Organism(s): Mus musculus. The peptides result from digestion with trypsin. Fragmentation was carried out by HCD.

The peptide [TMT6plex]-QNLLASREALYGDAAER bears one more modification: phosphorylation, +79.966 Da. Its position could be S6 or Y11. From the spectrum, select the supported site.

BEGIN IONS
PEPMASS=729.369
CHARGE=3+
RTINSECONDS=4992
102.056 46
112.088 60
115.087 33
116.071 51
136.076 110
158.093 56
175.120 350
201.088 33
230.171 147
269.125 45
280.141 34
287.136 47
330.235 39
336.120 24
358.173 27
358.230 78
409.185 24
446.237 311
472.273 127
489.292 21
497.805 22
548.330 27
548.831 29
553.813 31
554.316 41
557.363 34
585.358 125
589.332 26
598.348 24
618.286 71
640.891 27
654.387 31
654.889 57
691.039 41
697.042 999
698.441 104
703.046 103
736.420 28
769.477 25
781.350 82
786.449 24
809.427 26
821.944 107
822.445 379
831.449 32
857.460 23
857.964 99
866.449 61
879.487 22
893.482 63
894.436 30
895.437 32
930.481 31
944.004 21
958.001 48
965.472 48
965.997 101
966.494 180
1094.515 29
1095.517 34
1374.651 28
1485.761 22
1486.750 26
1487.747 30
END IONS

y7 at 781.350, y8 at 894.436 and y9 at 965.472 can be matched with the modification on S6, but not with it on Y11. [TMT6plex]-QNLLAS[Phospho]REALYGDAAER, modified at S6.

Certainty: almost certain
Matched peaks: y1 (175.12), y4 (446.24), y6 (618.29), y7 (781.35), y8 (894.44), y9 (965.47), y10 (1094.52), b1 (358.23), b2 (472.27), b3 (585.36), b4 (698.44), b5 (769.48), y1-NH3 (158.09), y2-NH3 (287.14), y3-NH3 (358.17), b7-H3PO4 2+ (497.81), b10-H3PO4 2+ (654.39), b13-H3PO4 2+ (821.94), b14-H3PO4 2+ (857.46), a1 (330.24), a3 (557.36), internal YGD (336.12), E immonium (102.06), R-NH3 immonium (112.09), Y immonium (136.08), whole tag (230.17), y8 isotope (895.44), y10 isotope (1095.52)